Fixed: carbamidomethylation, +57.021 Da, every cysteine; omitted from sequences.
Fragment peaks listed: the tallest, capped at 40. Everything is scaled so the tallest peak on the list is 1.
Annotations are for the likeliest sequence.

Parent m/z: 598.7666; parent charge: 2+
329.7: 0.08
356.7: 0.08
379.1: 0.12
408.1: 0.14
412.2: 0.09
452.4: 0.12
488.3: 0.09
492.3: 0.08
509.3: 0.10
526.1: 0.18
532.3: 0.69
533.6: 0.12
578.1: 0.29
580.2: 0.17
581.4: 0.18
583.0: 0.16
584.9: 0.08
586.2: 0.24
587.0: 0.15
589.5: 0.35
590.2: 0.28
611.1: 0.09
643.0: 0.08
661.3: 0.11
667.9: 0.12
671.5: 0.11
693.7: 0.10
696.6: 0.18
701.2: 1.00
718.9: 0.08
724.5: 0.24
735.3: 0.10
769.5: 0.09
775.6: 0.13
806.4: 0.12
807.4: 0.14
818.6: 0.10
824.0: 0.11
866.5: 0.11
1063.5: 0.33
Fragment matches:
379.1 b4-18
589.5 p-18^2+
701.2 y6
735.3 b8-98
866.5 b9-98
1063.5 b10
ID: EPVAVLGS[Phospho]MVD, 0.90
Molecular formula: C48H82N11O20PS; Mass error: -0.8 ppm; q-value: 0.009; Neutral mass: 1195.519 Da; Order not fixed by the main ion series: E1-V5, L6-V10

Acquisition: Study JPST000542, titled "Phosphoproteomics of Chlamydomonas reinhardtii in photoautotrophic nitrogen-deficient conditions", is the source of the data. Conditions of this sample: organism: Chlamydomonas reinhardtii; material: cells; genotype: tar1-1 mutant; medium: photoautotrophic, nitrogen-deficient, air with 5% CO2. Protein cleavage by trypsin. Instrument used: LTQ Orbitrap. Fragment masses are of low resolution, good to about 0.5 m/z.